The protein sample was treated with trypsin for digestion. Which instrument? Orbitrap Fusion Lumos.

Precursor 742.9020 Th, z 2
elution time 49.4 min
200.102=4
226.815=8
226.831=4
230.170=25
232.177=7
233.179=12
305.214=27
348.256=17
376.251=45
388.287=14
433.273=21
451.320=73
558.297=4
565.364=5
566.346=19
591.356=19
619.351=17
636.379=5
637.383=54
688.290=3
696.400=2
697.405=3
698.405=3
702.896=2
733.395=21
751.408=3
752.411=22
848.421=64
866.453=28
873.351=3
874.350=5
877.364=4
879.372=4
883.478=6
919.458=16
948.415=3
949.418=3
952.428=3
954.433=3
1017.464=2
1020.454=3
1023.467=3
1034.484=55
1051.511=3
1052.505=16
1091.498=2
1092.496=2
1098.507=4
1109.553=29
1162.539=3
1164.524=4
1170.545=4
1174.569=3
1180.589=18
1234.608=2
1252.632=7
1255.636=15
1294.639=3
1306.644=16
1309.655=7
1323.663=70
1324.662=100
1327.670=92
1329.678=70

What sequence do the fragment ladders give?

A neutral mass of 1483.789 Da follows from the precursor at m/z 742.9020 with charge 2+.

y ladder, read from the C-terminal end, beginning with water plus a proton (19.018):
y1 451.320: +432.302 = K(+304.21)
y2 566.346: +115.026 = D
y3 637.383: +71.037 = A
y4 752.411: +115.028 = D
y5 866.453: +114.042 = N
y7 1109.553: +243.100 = a gap that could be D + Q, or E + N, or G + W
MH+ exceeds the last y ion by 375.24, corresponding to A with the terminal +304.21

The b ions, taken from the N-terminus, build up from a proton (1.007):
b1 376.251: +375.244 = A with the terminal +304.21
b2 433.273: +57.022 = G
b3 619.351: +186.078 = W
b4 733.395: +114.044 = N
b5 848.421: +115.026 = D
b6 919.458: +71.037 = A
b7 1034.484: +115.026 = D
From the last b ion to the whole peptide (MH+ - H2O): 432.30 = K(+304.21)

(tmtpro)-AGWNDADK(tmtpro), calculated mass 1483.792 Da, is the peptide that was matched.

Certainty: 0.99
Peak annotations: cleaved tag (305.214); a1 (348.256); b1 (376.251); b2 (433.273); y1 (451.320); y2 (566.346); a3 (591.356); b3 (619.351); y3 (637.383); b4 (733.395); y4 (752.411); b5 (848.421); y5 (866.453); b6 (919.458); b7-NH3 (1017.464); b7 (1034.484); y7 (1109.553)